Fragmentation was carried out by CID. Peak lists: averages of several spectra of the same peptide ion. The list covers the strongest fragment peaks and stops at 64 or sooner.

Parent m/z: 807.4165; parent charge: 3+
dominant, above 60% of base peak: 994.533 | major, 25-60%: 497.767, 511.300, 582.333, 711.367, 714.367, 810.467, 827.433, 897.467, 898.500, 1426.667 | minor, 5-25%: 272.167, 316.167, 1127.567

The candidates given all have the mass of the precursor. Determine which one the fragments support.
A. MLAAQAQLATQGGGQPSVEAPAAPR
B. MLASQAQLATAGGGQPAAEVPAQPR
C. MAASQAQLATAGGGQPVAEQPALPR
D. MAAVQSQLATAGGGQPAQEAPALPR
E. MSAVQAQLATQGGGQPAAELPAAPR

A, MLAAQAQLATQGGGQPSVEAPAAPR. Count of matched b and y ions: 14 for A, 3 for B, 2 for C, 1 for D and 2 for E.

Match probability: 0.99
Ions assigned: [(272.167, "y2"), (511.300, "y5"), (582.333, "y6"), (711.367, "y7"), (810.467, "y8"), (897.467, "y9"), (994.533, "y10"), (497.767, "y10++"), (316.167, "b3"), (714.367, "b7"), (827.433, "b8"), (898.500, "b9"), (1127.567, "b11"), (1426.667, "b15")]